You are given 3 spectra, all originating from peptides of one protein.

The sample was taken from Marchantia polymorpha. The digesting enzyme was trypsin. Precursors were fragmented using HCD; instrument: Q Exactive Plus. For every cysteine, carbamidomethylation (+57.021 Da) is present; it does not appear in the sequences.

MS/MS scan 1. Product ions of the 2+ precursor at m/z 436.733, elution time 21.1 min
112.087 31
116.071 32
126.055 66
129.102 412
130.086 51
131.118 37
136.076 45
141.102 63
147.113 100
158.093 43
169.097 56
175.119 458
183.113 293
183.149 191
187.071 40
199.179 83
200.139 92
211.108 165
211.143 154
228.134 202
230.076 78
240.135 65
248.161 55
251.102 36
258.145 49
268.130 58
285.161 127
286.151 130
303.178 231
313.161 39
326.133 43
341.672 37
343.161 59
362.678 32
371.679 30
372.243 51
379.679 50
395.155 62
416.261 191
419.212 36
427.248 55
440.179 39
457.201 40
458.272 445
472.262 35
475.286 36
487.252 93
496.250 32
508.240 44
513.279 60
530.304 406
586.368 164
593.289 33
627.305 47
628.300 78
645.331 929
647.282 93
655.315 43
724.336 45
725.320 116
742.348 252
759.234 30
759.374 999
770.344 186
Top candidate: LNDNLQR (secure)
Explained peaks:
| m/z | ion |
|---|---|
| 112.087 | imm. R-NH3 |
| 158.093 | y1-NH3 |
| 175.119 | y1 |
| 200.139 | a2 |
| 211.108 | b2-NH3 |
| 228.134 | b2 |
| 230.076 | int ND |
| 286.151 | y2-NH3 |
| 303.178 | y2 |
| 326.133 | b3-NH3 |
| 343.161 | b3 |
| 371.679 | y6-NH3++ |
| 416.261 | y3 |
| 440.179 | b4-NH3 |
| 457.201 | b4 |
| 513.279 | y4-NH3 |
| 530.304 | y4 |
| 628.300 | y5-NH3 |
| 645.331 | y5 |
| 742.348 | y6-NH3 |
| 759.374 | y6 |

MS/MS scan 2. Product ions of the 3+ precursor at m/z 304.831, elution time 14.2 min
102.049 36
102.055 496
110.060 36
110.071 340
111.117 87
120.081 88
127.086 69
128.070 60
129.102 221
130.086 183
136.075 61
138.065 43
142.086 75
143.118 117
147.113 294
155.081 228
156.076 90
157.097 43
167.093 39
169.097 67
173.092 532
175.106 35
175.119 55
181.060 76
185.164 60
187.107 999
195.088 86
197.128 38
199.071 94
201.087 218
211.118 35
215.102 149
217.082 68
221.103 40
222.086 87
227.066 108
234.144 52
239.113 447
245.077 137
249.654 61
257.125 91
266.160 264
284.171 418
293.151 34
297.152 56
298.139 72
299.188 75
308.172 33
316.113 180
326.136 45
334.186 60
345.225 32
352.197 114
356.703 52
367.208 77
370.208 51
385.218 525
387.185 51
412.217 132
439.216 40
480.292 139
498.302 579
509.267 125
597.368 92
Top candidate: AEDVLTHK (secure)
Explained peaks:
| m/z | ion |
|---|---|
| 102.055 | imm. E |
| 110.071 | imm. H |
| 129.102 | y1-H2O |
| 130.086 | y1-NH3 |
| 147.113 | y1 |
| 173.092 | a2 |
| 187.107 | int DV-CO |
| 201.087 | b2 |
| 211.118 | int TH-CO |
| 215.102 | int DV |
| 217.082 | int ED-CO |
| 221.103 | int TH-H2O |
| 227.066 | int ED-H2O |
| 239.113 | int TH |
| 245.077 | int ED |
| 249.654 | y4++ |
| 266.160 | y2-H2O |
| 284.171 | y2 |
| 299.188 | y5++ |
| 316.113 | b3 |
| 334.186 | int LTH-H2O |
| 352.197 | int LTH |
| 356.703 | y6++ |
| 367.208 | y3-H2O |
| 385.218 | y3 |
| 412.217 | y7-H2O++ |
| 480.292 | y4-H2O |
| 498.302 | y4 |
| 597.368 | y5 |

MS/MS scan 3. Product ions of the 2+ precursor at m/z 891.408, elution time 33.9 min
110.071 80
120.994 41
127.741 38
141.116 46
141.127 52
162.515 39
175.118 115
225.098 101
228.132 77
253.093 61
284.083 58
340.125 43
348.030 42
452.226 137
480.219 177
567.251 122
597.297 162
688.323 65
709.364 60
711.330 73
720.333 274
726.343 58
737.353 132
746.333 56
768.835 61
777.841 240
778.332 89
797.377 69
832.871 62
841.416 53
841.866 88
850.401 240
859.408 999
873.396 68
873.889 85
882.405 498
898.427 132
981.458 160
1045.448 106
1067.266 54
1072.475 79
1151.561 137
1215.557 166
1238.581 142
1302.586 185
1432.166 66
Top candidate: VQDHSGIM[+15.9949]TAETGTYR (secure)
Explained peaks:
| m/z | ion |
|---|---|
| 110.071 | imm. H |
| 175.118 | y1 |
| 225.098 | int HS |
| 228.132 | b2 |
| 253.093 | int DH |
| 340.125 | int DHS |
| 452.226 | a4 |
| 480.219 | b4 |
| 567.251 | b5 |
| 597.297 | y5 |
| 709.364 | a7 |
| 711.330 | y13-H2O++ |
| 720.333 | y13++ |
| 726.343 | y6 |
| 737.353 | b7 |
| 768.835 | y14-H2O++ |
| 777.841 | y14++ |
| 797.377 | y7 |
| 832.871 | y15-H2O++ |
| 841.866 | y15++ |
| 859.408 | prec-CH4SO++ |
| 882.405 | prec-H2O++ |
| 898.427 | y8 |
| 981.458 | y9-CH4SO |
| 1045.448 | y9 |
| 1151.561 | y11-CH4SO |
| 1215.557 | y11 |
| 1302.586 | y12 |

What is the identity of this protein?
non-specific serine/threonine protein kinase (AXG93_163s1400, A0A176VD59).

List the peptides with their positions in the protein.
AEDVLTHK (78-85), LNDNLQR (351-357), VQDHSGIMTAETGTYR (462-477).

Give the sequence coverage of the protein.
Covered: 31 of 600 residues = 5%.